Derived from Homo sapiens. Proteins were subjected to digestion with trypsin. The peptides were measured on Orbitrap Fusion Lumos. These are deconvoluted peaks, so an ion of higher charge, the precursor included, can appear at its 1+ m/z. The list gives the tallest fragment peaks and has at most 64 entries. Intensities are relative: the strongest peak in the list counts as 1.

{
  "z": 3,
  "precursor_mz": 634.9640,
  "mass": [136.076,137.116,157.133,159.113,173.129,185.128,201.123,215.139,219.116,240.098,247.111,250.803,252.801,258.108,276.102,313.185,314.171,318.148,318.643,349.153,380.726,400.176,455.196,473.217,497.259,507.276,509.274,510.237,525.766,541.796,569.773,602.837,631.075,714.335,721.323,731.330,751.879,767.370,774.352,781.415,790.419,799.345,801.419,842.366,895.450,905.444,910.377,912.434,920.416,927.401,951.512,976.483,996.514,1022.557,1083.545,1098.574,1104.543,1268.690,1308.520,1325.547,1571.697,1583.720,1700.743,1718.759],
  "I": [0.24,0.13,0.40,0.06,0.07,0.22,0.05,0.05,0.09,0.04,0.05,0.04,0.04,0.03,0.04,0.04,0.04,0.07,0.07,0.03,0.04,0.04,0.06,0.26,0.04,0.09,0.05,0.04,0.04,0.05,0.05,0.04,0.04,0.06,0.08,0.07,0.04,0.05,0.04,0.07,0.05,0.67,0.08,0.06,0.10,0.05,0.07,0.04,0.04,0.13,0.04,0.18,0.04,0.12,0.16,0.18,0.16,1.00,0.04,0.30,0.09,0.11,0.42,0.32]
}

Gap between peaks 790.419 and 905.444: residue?
Between the peaks lies a gap of 115.025, matching aspartate (D), for which the residue mass is 115.027.

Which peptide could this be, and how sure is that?
ALEQK[Label:13C(6)15N(2)]PDDAQYYC[Carbamidomethyl]QR[Label:13C(6)15N(4)] (0.99)

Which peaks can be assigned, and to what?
{"136.076": "immonium Y", "157.133": "a2", "185.128": "b2", "240.098": "internal EQ-H2O", "258.108": "internal EQ", "313.185": "y2", "314.171": "b3", "318.643": "y4²⁺", "400.176": "y5²⁺", "455.196": "internal QYY", "473.217": "y3", "731.330": "y11²⁺", "790.419": "b7", "799.345": "y5", "905.444": "b8", "910.377": "y6-NH3", "927.401": "y6", "976.483": "b9", "1104.543": "b10", "1308.520": "y10-NH3", "1325.547": "y10", "1571.697": "y12-H2O", "1700.743": "b14-H2O", "1718.759": "b14"}

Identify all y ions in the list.
y2, y3, y4, y5, y6, y10 and y11.

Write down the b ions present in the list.
b2, b3, b7, b8, b9, b10 and b14.

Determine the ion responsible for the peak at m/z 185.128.
Ion: b2. m/z: 185.128. Corresponds to the first 2 residues (AL), charge 1+.